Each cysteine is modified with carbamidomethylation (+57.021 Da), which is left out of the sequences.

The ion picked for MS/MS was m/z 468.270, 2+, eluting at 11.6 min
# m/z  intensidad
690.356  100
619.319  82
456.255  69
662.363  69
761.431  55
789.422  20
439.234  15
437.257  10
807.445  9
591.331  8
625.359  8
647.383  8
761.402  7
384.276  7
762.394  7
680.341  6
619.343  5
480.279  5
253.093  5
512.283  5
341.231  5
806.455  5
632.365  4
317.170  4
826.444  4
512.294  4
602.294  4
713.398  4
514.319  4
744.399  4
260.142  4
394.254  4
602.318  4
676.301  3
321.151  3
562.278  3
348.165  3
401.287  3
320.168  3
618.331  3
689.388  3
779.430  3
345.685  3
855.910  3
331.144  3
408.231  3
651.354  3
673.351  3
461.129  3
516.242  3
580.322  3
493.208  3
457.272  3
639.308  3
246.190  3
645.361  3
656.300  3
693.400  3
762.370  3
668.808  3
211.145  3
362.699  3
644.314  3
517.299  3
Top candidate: RAIDYAVK
Estimated confidence: 95%
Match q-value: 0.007
Neutral mass: 934.525 Da
Peaks accounted for:
m/z 341.23: b3
m/z 345.69: b6++
m/z 439.23: b4-NH3
m/z 456.26: b4
m/z 480.28: y4
m/z 602.29: b5-NH3
m/z 619.32: b5
m/z 662.36: a6
m/z 690.36: b6
m/z 761.43: y7-H2O
m/z 762.39: y7-NH3
m/z 779.43: y7
m/z 789.42: b7

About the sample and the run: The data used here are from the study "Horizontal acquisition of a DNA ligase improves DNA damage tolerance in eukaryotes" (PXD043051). Taxonomy: Adineta vaga. Digestion enzyme: trypsin. Acquisition instrument: timsTOF Pro.